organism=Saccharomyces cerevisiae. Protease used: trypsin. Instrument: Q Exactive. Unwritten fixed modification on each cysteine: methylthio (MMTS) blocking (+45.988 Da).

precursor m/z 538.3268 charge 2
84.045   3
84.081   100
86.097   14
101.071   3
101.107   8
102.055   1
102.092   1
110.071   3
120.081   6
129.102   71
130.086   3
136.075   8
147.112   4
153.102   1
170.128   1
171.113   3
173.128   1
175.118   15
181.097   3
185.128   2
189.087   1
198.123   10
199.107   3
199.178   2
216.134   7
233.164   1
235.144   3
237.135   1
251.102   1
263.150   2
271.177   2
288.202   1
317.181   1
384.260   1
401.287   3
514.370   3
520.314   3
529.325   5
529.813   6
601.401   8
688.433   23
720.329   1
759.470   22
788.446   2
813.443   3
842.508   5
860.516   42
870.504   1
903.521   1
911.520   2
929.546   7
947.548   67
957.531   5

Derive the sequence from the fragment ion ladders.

From precursor m/z 538.3268 and charge 2+, the neutral mass comes to 1074.639 Da.

The y-ion series, read from the C-terminus, with a start of 19.018 (water plus a proton):
y1 175.118: +156.100 = R
y2 288.202: +113.084 = L/I
y3 401.287: +113.085 = L/I
y4 514.370: +113.083 = L/I
y5 601.401: +87.031 = S
y6 688.433: +87.032 = S
y7 759.470: +71.037 = A
y8 860.516: +101.046 = T
y9 947.548: +87.032 = S
From the final y ion to the whole peptide (MH+): 128.10 = K

Stepping through the b ions from the N-terminus, beginning from a proton (1.007):
b2 216.134: +215.127 = perhaps K + S (order unknown)
b3 317.181: +101.047 = T
b ion 788.446: +471.265 = a gap, left open
From the final b ion to the whole peptide (MH+ minus water): 269.19 = perhaps L/I + R (order unknown)

The peptide matched here is KSTASSLLLR; its mass is calculated as 1074.640 Da. The mass differences alone cannot distinguish L from I.

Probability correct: 0.99
Ions assigned: y(1) at 175.118, y(2) at 288.202, y(3) at 401.287, y(4) at 514.370, y(5) at 601.401, y(6) at 688.433, y(7) at 759.470, y(8) at 860.516, y(9) at 947.548, b(2) at 216.134, b(3) at 317.181, b(8) at 788.446, y(2)-NH3 at 271.177, y(3)-NH3 at 384.260, y(8)-H2O at 842.508, y(9)-H2O at 929.546, b(2)-H2O at 198.123, b(2)-NH3 at 199.107, a(1) at 101.107, prec-H2O^2 at 529.325, prec-NH3^2 at 529.813, int. ST at 189.087, immonium K-NH3 at 84.081, immonium L/I at 86.097